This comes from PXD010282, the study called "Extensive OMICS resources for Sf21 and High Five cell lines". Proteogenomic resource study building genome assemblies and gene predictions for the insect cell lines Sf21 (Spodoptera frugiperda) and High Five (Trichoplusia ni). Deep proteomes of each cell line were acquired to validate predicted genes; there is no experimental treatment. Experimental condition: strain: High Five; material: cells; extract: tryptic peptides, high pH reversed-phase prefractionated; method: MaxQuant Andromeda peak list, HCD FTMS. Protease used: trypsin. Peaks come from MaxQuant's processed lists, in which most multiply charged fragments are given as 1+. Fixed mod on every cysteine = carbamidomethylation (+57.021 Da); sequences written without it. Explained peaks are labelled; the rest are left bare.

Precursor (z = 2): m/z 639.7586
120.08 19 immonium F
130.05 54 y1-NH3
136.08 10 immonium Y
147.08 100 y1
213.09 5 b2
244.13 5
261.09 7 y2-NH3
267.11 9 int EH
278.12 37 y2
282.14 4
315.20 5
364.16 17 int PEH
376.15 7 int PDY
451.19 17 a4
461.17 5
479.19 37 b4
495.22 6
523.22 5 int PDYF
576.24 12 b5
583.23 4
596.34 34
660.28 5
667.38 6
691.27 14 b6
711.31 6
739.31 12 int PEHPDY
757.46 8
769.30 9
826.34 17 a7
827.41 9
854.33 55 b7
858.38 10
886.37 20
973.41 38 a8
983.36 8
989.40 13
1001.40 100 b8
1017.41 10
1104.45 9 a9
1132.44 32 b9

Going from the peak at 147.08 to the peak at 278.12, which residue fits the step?
Difference 131.04, in line with methionine (M) (residue mass 131.04).

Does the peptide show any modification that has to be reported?
No.

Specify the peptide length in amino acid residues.
Its length is 10 residues.

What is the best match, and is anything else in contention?
DPEHPDYFMQ - secure, 99%